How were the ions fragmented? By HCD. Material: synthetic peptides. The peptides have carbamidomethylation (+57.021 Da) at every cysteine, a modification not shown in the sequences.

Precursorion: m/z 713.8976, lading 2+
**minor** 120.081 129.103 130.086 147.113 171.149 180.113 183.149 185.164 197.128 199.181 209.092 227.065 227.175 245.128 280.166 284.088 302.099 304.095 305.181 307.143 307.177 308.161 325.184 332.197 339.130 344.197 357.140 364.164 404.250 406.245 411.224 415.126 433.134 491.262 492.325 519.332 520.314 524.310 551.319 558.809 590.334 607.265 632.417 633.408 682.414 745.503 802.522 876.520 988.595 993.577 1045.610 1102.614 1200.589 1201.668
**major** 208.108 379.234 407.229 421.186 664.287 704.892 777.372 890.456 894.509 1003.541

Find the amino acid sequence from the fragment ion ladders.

Charge 2+ and m/z 713.8976 put the neutral mass of the precursor at 1425.781 Da.

y ladder, starting at 19.018 for water plus a proton, read from the C-terminus:
y1 147.113: +128.095 = K
y2 307.143: +160.030 = C(+57.02)
y3 364.164: +57.021 = G
y4 421.186: +57.022 = G
y5 607.265: +186.079 = W
y6 664.287: +57.022 = G
y7 777.372: +113.085 = L/I
y8 890.456: +113.084 = L/I
y9 1003.541: +113.085 = L/I
y10 1102.614: +99.073 = V
y11 1201.668: +99.054 = V
How far from the last y ion to MH+? 225.12 = a gap that fits P + Q (order open)

Result: <225.12>VVLLLGWGGCK, incomplete where a mass is shown. L is written for L/I.

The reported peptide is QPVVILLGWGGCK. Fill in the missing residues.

Gap 225.12 -> QP (225.111)
Whole peptide: calculated 1425.780 Da, measured 1425.781.

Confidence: 0.99
Fragment matches: y1-H2O+ (129.103), y1-NH3+ (130.086), y1+ (147.113), internal PV (197.128), internal IL-CO (199.181), b2-H2O+ (208.108), b2-NH3+ (209.092), internal IL (227.175), y2+ (307.143), b3-H2O+ (307.177), b3-NH3+ (308.161), b3+ (325.184), y3+ (364.164), b4-H2O+ (406.245), b4-NH3+ (407.229), y4+ (421.186), b5-H2O+ (519.332), b5-NH3+ (520.314), y5+ (607.265), b6-H2O+ (632.417), y6+ (664.287), prec-H2O++ (704.892), b7-H2O+ (745.503), y7+ (777.372), b8-H2O+ (802.522), y8+ (890.456), b9-H2O+ (988.595), y9+ (1003.541), b10-H2O+ (1045.610), y10+ (1102.614), y11+ (1201.668)
Likely co-fragmented peptide: EDGMVPFVFVGTK/2 at m/z 713.36, with b3+ (302.099), y3+ (305.181), y4+ (404.250), y5+ (551.319), y8+ (894.509), y9+ (993.577)